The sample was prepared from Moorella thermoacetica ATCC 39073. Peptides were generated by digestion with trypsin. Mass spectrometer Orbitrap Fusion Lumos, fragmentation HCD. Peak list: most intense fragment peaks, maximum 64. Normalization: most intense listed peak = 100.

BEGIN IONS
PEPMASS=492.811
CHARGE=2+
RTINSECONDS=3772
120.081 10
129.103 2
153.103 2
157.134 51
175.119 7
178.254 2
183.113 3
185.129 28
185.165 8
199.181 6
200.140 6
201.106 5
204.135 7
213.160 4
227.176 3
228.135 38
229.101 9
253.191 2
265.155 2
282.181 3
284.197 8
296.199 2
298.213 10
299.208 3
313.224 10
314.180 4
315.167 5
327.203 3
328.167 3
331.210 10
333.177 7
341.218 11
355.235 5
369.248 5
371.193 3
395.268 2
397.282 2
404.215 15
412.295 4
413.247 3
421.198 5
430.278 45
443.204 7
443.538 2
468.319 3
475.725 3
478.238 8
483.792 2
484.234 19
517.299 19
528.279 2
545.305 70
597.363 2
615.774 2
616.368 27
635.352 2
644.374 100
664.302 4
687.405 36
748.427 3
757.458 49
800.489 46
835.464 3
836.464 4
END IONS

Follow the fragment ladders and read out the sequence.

Precursor record: m/z 492.811 | charge 2+ | neutral mass 983.607 Da.

y series, C-terminal end first, starting from the mass of water plus a proton (19.018):
y2 204.135: +185.117 = tentatively G + K, order unknown
y3 333.177: +129.042 = E
y4 404.215: +71.038 = A
y5 517.299: +113.084 = L/I
y6 616.368: +99.069 = V
y7 687.405: +71.037 = A
y8 800.489: +113.084 = L/I
From the final y ion to the whole peptide (MH+): 184.13 = tentatively A + L/I, order unknown

b series, read from the N-terminus, beginning at a proton (1.007):
b2 185.129: +184.122 = tentatively A + L/I, order unknown
b3 298.213: +113.084 = L/I
b4 369.248: +71.035 = A
b5 468.319: +99.071 = V

These singly charged ions give only part of the sequence: [184.122 Da]LAVLAE[185.117 Da]. L stands for leucine or isoleucine, which have the same mass.

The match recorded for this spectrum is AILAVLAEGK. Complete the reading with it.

Gap 184.122 -> AI (184.121)
Gap 185.117 -> GK (185.116)
Peptide mass: 983.602 Da (calculated).

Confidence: confident, 99%
Labelled peaks:
y1-H2O	129.10
a2	157.13
b2	185.13
y2	204.14
internal LAV	284.20
b3	298.21
y3-H2O	315.17
y3	333.18
internal AVLA	355.24
b4	369.25
internal LAEG	371.19
internal ILAV	397.28
y4	404.22
b5	468.32
y5	517.30
y6	616.37
y7	687.41
y8	800.49
Probable second peptide in the scan: GGLLVDVGVR (2+), giving y1 175.12, b3 228.14, y3 331.21, b4 341.22, y4 430.28, y5 545.31, y6 644.37, y7 757.46